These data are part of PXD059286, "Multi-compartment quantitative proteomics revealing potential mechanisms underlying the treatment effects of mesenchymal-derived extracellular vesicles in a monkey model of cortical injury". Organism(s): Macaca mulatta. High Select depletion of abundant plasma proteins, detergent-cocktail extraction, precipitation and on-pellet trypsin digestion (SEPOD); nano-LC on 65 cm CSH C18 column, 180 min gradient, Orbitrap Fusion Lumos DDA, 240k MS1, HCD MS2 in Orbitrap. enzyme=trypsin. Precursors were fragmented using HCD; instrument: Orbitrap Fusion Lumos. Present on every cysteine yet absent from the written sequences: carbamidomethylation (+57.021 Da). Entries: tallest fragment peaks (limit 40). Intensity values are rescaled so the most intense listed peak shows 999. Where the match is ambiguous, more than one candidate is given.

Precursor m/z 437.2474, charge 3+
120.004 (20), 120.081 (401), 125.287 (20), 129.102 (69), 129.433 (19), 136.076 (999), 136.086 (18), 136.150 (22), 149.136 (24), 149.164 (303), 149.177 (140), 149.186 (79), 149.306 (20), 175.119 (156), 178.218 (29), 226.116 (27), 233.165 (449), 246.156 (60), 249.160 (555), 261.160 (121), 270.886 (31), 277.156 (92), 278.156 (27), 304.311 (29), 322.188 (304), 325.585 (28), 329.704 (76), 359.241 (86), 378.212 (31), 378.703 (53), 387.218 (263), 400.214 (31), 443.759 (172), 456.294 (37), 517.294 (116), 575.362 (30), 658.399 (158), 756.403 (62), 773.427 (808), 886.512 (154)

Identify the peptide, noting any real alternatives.
YLFLN[+0.9840]GNKLAR
Probability: 99%

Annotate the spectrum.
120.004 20 none
120.081 401 imm. F
125.287 20 none
129.102 69 none
129.433 19 none
136.076 999 imm. Y
136.086 18 none
136.150 22 none
149.136 24 none
149.164 303 none
149.177 140 none
149.186 79 none
149.306 20 none
175.119 156 y1
178.218 29 none
226.116 27 none
233.165 449 int LF-CO
246.156 60 y2
249.160 555 a2
261.160 121 int LF
270.886 31 none
277.156 92 b2
278.156 27 none
304.311 29 none
322.188 304 none
325.585 28 none
329.704 76 y6²⁺
359.241 86 y3
378.212 31 none
378.703 53 y7-NH3²⁺
387.218 263 y7²⁺
400.214 31 none
443.759 172 y8²⁺
456.294 37 none
517.294 116 y9²⁺
575.362 30 none
658.399 158 y6
756.403 62 y7-NH3
773.427 808 y7
886.512 154 y8

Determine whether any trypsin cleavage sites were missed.
n = 1; after K8.

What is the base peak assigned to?
That's imm. Y at m/z 136.076, in other words the immonium ion of tyrosine.